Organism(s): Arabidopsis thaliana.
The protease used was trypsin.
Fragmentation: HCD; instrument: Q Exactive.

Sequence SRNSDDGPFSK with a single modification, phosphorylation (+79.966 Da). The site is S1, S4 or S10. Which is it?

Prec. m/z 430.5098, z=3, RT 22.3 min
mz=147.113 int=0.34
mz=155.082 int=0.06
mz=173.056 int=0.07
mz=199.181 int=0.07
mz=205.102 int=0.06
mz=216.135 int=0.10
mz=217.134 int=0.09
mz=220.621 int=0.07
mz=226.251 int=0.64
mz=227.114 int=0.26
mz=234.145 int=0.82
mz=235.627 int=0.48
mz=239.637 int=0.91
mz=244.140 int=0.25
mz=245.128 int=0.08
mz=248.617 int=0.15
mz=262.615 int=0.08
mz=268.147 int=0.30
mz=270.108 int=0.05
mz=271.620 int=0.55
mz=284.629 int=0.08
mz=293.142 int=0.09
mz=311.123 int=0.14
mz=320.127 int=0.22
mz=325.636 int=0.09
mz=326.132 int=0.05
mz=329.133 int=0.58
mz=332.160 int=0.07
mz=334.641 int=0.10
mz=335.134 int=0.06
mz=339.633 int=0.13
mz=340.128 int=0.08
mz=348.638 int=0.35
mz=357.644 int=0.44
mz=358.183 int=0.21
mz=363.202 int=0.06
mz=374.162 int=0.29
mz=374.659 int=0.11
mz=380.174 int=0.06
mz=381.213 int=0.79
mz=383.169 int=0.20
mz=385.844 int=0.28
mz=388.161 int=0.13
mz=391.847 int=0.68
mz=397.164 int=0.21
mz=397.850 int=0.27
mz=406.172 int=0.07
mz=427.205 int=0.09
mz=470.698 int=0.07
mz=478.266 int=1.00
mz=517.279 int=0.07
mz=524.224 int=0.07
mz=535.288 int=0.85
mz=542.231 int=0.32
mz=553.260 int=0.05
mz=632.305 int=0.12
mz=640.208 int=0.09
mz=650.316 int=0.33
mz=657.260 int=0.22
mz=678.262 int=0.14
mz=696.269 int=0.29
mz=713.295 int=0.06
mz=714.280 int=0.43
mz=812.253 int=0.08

Ion evidence (b2 at 244.140 and b3 at 358.183) fits S4, not S1. The ions y4^2+ at 239.637, y4 at 478.266 and y5 at 535.288 fit S4 and not S10. The site of modification is S4; the peptide is SRNS(+79.97)DDGPFSK.

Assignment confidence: very high
Peak identities:
| m/z | ion |
|---|---|
| 478.266 | y4 |
| 239.637 | y4^2+ |
| 535.288 | y5 |
| 234.145 | y2 |
| 381.213 | y3 |
| 329.133 | b6-H3PO4^2+ |
| 271.620 | b5-H3PO4^2+ |
| 357.644 | b7-H3PO4^2+ |
| 714.280 | b7-H3PO4 |
| 147.113 | y1 |
| 650.316 | y6 |
| 542.231 | b5-H3PO4 |
| 268.147 | y5^2+ |
| 397.850 | precursor-H3PO4^3+ |
| 227.114 | b2-NH3 |
| 244.140 | b2 |
| 657.260 | b6-H3PO4 |
| 358.183 | b3 |
| 632.305 | y6-H2O |
| 374.659 | y7-NH3^2+ |
| 216.135 | y2-H2O |
| 427.205 | b4-H3PO4 |
| 217.134 | int(PF-CO) |
| 640.208 | b5 |
| 245.128 | int(PF) |
| 812.253 | b7 |
| 332.160 | int(PFS) |
| 173.056 | int(DG) |
| 517.279 | y5-H2O |
| 406.172 | b8-H3PO4^2+ |
| 155.082 | int(GP) |
| 363.202 | y3-H2O |
| 270.108 | int(DGP) |